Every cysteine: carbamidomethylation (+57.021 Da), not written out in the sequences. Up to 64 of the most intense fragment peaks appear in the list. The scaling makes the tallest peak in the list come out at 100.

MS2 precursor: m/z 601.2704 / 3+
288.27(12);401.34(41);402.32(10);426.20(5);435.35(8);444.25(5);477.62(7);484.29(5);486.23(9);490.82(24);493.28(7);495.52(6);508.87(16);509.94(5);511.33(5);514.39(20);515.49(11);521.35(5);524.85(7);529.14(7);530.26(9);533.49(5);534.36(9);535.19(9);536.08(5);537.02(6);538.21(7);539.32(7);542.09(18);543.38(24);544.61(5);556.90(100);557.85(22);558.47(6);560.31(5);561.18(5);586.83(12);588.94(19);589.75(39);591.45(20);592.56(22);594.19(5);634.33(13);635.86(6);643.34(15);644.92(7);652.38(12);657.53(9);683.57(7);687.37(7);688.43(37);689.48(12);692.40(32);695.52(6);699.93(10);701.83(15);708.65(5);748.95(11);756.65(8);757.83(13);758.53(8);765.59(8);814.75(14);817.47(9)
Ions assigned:
288.27 → y2
401.34 → y3
402.32 → y3 M+1
444.25 → b9-H3PO4^2+
493.28 → b9^2+
514.39 → y4
644.92 → b12^2+
652.38 → b13-H3PO4^2+
688.43 → y6
689.48 → y6 M+1
692.40 → b13-H2O^2+
748.95 → b14-H2O^2+
757.83 → b14^2+
765.59 → b15-H3PO4^2+
814.75 → b15^2+
817.47 → y7
Suggested sequence: DRGGDTS(ph)DTESSIIIR
Conf.: 45%
Next best: DRGGDT(ph)SDTESSIIIR (confidence 35%); DRGGDTSDT(ph)ESSIIIR (confidence 15%)
Source protein: Nuclear autoantigen Sp-100 (Sp100, O35892)
Protein's organism: Mus musculus
Neutral mass: 1800.789 Da

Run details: Sampled organism(s): Mus musculus. Reduction/alkylation, Lys-C and trypsin digestion, C18 desalting, TiO2 phosphopeptide enrichment, LC-MS/MS on LTQ Orbitrap Elite. The sample: strain: JAWS II; extract: TiO2 phosphopeptide enrichment. Measured on LTQ Orbitrap Elite. Fragment tolerance: 0.5 m/z.